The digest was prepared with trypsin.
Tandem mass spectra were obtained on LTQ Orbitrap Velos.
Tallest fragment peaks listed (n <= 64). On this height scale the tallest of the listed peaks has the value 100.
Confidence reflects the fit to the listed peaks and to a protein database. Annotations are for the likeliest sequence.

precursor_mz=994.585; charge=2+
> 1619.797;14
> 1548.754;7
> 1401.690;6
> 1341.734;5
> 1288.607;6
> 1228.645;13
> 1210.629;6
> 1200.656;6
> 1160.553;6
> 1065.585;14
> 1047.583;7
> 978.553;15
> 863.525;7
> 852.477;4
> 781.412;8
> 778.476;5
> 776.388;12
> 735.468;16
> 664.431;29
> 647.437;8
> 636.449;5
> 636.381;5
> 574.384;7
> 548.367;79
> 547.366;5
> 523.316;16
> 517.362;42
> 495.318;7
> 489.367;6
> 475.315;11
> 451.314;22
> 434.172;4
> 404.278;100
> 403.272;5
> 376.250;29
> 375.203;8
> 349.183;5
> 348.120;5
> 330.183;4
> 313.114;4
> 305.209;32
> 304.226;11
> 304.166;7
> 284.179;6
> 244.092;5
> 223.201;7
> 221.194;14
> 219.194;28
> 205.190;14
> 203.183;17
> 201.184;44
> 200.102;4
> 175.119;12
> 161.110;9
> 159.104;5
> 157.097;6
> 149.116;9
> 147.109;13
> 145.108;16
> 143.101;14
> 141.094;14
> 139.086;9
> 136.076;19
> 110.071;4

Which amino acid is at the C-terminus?
K (lysine).

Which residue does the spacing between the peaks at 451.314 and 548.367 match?
The gap is 97.053, which matches proline (P), residue mass 97.053.

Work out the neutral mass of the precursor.
M = (m/z − 1.00728) × 2 = 1987.155 Da.

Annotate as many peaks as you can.
ion	m/z
Imm-Y	136.076
int AQ	200.102
int QD	244.092
whole tag	305.209
b1	404.278
y1	451.314
a2	489.367
b2	517.362
y2	548.367
y3	647.437
b3	664.431
b4	735.468
b5	863.525
b6	978.553
b7	1065.585
a8	1200.656
b8-18	1210.629
b8	1228.645
b9	1341.734

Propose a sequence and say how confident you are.
[iTRAQ8plex]-VLFAQDSYIVPK[iTRAQ8plex], 99%